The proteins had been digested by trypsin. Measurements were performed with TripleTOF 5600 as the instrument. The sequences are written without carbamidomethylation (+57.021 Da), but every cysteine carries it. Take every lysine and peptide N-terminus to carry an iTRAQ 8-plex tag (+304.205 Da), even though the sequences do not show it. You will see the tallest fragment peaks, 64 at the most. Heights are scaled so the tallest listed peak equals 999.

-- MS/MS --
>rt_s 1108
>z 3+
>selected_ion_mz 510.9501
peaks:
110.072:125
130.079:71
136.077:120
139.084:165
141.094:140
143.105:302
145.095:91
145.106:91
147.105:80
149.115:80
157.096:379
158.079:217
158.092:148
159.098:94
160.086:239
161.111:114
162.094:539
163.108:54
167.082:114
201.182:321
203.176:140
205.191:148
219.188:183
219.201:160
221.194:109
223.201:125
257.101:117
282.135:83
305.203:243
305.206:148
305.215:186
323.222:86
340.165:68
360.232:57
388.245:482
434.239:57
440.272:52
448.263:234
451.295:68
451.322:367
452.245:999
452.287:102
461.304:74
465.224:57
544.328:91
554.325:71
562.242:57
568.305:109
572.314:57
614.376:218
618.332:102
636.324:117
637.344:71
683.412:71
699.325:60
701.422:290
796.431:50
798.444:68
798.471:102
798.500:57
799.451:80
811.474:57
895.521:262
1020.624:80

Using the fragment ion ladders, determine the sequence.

From precursor m/z 510.9501 and charge 3+, the neutral mass comes to 1529.828 Da.

Start at 19.018 (water plus a proton) and follow the y series from the C-terminus:
y1 451.322: +432.304 = K(+304.21)
y2 614.376: +163.054 = Y
y3 701.422: +87.046 = S
y4 798.471: +97.049 = P
y5 895.521: +97.050 = P
Step from the final y ion to the whole peptide (MH+): 635.31 = unidentified residues

b fragments, read from the N-terminus, starting with one proton (1.007):
b1 452.245: +451.238 = M(+15.99) with the terminal +304.21
b3 636.324: +184.079 = tentatively P + S, order unknown

What the steps support is M[Oxidation]{184.079}PPSYK; they leave the rest open.

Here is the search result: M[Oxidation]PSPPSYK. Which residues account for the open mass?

184.079 = PS (calculated 184.085)
Its calculated mass is 1529.837 Da, and the precursor gives 1529.828.

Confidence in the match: 99%
Peaks accounted for: 136.077 -> immonium Y | 305.215 -> intact tag | 448.263 -> y5 2+ | 451.322 -> y1 | 452.245 -> b1 | 614.376 -> y2 | 618.332 -> b3-H2O | 636.324 -> b3 | 683.412 -> y3-H2O | 701.422 -> y3 | 798.471 -> y4 | 895.521 -> y5